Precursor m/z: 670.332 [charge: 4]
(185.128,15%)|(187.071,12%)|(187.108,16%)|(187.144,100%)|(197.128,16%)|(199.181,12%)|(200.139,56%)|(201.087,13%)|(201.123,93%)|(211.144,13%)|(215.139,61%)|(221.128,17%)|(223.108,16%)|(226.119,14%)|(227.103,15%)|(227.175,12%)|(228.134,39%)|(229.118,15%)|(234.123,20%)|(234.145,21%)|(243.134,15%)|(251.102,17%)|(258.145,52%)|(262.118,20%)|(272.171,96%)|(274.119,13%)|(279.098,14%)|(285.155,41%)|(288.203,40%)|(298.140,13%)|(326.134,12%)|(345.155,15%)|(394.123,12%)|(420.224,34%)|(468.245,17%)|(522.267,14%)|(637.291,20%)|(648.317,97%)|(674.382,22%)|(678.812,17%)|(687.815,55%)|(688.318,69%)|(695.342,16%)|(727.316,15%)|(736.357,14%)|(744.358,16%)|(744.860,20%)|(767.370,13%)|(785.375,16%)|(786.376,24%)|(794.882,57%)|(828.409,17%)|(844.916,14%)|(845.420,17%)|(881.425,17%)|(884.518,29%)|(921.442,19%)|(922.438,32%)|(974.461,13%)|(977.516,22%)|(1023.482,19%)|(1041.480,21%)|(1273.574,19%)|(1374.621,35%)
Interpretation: SLGLNLDDYVTITSYTHHPMWSK
Confidence: firm, 99%
Molecular formula: C121H180N30O37S
Share of listed intensity explained: 44%
Bonds covered: 13 of 22
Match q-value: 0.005
Peptide ends: one end was not made by the enzyme
Explained peaks: {"y2": 234.15, "y3": 420.22, "y5": 648.32, "y6": 785.38, "y7": 922.44, "y8": 1023.48, "y10": 1273.57, "y10++": 637.29, "y11": 1374.62, "y11++": 687.82, "y12++": 744.36, "y13++": 794.88, "b2": 201.12, "b3": 258.15, "b8": 828.41, "y6-H2O": 767.37, "y11-H2O++": 678.81, "b5-NH3": 468.25, "int. GLN": 285.16, "int. DDY": 394.12, "y11++ M+1": 688.32, "y12++ M+1": 744.86}

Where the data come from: The proteins had been digested by trypsin. Fragmentation was carried out by HCD, with Q Exactive as the instrument.